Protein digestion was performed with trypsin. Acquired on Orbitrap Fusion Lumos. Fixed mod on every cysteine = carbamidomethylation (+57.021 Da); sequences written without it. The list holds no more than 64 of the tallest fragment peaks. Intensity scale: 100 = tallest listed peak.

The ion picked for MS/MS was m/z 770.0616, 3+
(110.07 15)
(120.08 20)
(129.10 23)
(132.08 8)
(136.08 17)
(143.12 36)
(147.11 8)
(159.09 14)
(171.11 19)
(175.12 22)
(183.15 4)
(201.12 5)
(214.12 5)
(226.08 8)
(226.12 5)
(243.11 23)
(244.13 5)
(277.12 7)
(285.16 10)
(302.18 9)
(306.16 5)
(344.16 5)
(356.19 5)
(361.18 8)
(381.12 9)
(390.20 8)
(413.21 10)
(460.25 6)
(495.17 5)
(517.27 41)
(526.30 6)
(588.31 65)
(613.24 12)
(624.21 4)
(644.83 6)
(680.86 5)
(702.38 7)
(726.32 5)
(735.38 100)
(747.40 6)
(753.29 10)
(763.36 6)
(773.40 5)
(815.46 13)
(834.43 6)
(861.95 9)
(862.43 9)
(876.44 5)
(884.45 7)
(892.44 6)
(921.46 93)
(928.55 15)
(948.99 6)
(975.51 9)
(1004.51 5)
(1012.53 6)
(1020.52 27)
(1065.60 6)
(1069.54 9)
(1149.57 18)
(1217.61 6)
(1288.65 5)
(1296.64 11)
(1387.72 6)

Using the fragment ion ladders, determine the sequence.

Given a precursor m/z of 770.0616 and a charge of 3+, the neutral mass equals 2307.163 Da.

y-ion series, C-terminus onward, starting at 19.018 (water plus a proton):
y1 175.12: +156.10 = R
y? 361.18: +186.06 = tentatively W, or A + D, or E + G, order unknown
y? 460.25: +99.07 = V
y? 517.27: +57.02 = G
y? 588.31: +71.04 = A
y? 735.38: +147.07 = F
y? 921.46: +186.08 = W
y? 1020.52: +99.06 = V
y? 1149.57: +129.05 = E
y? 1296.64: +147.07 = F
End of the y ladder to MH+: 1011.53 = residues left unassigned

b series, N-terminal residue first, counted from a proton (1.007):
b2 171.11: +170.10 = tentatively A + V, or G + L/I, order unknown
b3 285.16: +114.05 = N
b4 413.21: +128.05 = Q
b5 526.30: +113.09 = L/I
b? 884.45: +358.15 = residues left unassigned
b? 1288.65: +404.20 = residues left unassigned
b? 1387.72: +99.07 = V

Joining the ladders at b 884.45 and y 1296.64: 128.09 = K

Putting the steps together: <gap 170.10>NQL<gap 358.15>KFEVWFAGV<gap 186.06>R. This is not a full sequence. L is written for L/I.

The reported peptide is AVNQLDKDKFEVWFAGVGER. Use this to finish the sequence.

170.10 = AV (calculated 170.106)
358.15 = DKD (calculated 358.149)
186.06 = GE (calculated 186.064)
Total: 2307.165 Da calculated, 2307.163 Da from the precursor.

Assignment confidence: confident
Fragment matches: imm. F at 120.08, a2 at 143.12, imm. W at 159.09, b2 at 171.11, y1 at 175.12, internal VN at 214.12, internal NQ at 243.11, internal DK at 244.13, internal FE at 277.12, b3 at 285.16, y3-NH3 at 344.16, internal NQL at 356.19, y3 at 361.18, b4 at 413.21, y4 at 460.25, y5 at 517.27, b5 at 526.30, y6 at 588.31, b11(2+) at 644.83, y7 at 735.38, y14(2+) at 834.43, b8 at 884.45, y8 at 921.46, y9 at 1020.52, y18(2+) at 1069.54, y10 at 1149.57, b11 at 1288.65, y11 at 1296.64, b12 at 1387.72